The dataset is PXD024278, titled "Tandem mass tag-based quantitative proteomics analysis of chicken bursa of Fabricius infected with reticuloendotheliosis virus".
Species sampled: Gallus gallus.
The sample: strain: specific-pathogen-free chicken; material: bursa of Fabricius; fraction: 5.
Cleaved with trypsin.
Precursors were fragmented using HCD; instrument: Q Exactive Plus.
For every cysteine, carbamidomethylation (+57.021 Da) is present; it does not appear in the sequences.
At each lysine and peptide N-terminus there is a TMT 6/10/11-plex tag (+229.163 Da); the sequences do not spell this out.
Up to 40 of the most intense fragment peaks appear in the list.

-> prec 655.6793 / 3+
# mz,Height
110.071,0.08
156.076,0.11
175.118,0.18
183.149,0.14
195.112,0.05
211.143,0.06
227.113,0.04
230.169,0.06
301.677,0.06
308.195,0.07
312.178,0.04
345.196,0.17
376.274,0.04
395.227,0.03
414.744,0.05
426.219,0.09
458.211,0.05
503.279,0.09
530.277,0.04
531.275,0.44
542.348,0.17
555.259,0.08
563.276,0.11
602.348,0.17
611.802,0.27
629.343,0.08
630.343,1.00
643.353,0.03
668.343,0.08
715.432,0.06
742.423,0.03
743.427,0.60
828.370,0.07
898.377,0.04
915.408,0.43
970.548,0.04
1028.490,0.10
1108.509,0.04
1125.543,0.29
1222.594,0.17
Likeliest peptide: DWVIPPISCLENHR [99%]
PTMs: only the fixed ones
Calculated mass: 1964.0141 Da
Precursor mass error: +1.0 ppm
Explained intensity: 88%
Cleavages seen: 13 of 13
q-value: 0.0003
Organism: Gallus gallus
Measured neutral mass: 1964.016 Da
Residues whose order the peaks leave open: none
Peak annotations:
* 630.34 = b3
* 743.43 = b4
* 531.28 = b2
* 915.41 = y7
* 1125.54 = y9
* 611.80 = y10^2+
* 175.12 = y1
* 1222.59 = y10
* 345.20 = b1
* 602.35 = a3
* 183.15 = int IP-28
* 563.28 = y9^2+
* 1028.49 = y8
* 503.28 = a2
* 426.22 = y3
* 668.34 = y5
* 555.26 = y4
* 110.07 = immonium H
* 828.37 = y6
* 308.20 = int IPP
* 211.14 = int IP
* 230.17 = whole tag
* 715.43 = a4
* 458.21 = y7^2+
* 195.11 = int PP
* 312.18 = y2
* 898.38 = y7-17
* 1108.51 = y9-17
* 395.23 = int PPIS